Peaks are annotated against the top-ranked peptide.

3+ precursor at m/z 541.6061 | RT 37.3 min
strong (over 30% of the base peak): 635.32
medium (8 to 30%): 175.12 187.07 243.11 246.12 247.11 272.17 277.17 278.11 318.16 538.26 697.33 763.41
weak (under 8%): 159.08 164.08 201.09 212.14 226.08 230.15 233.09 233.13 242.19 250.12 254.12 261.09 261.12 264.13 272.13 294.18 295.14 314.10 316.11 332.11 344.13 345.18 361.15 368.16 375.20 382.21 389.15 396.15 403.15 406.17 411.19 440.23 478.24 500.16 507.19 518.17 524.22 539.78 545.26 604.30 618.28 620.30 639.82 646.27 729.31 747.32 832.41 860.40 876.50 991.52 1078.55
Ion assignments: 175.12 y1 +R | 375.20 y3 +AE | 538.26 y4 +Y | 635.32 y5 +P | 318.16 y5^2+ | 763.41 y6 +K | 382.21 y6^2+ | 876.50 y7 +L | 991.52 y8 +D | 1078.55 y9 +S | 539.78 y9^2+ | 604.30 y10^2+ +E | 639.82 y11^2+ +A | 697.33 y12^2+ +D | 230.15 b2 +TK | 345.18 b3 +D | 545.26 b5 +AE | 747.32 b7 +SD | 860.40 b8 +L | 261.12 y4-NH3^2+ | 618.28 y5-NH3 | 212.14 b2-H2O | 729.31 b7-H2O | 832.41 a8 | 159.08 int(DA-CO) | 187.07 int(DA) | 201.09 int(AE) | 242.19 int(LK) | 314.10 int(ESD-H2O) | 316.11 int(DAE) | 332.11 int(ESD) | 403.15 int(DAES)
Hits:
  TKDAESDLKPYAER (confidence 0.99)
Modified residues: none | Mass error: +1.0 ppm | Explained intensity: 61% | Cleavages seen: 11 of 13 | Observed mass: 1621.796 Da | Residues the ladder does not order: T1-K2, A12-E13

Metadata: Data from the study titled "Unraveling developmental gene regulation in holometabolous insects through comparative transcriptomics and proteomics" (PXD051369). Derived from Bombyx mori. Developmental time course of the silkworm Bombyx mori covering egg, larval, pupal and adult stages, profiled by paired proteomics and 3' RNA-seq from the same whole-animal samples. Five pooled replicates per timepoint were measured by label-free single-shot proteomics to characterise stage-specific protein dynamics and compare them with transcripts and with Drosophila melanogaster. Recorded for this sample: material: whole animal; time: egg, freshly laid (white); stage: egg. The protease used was trypsin. The measurements used Orbitrap Exploris 480 as the mass spectrometer and HCD for fragmentation.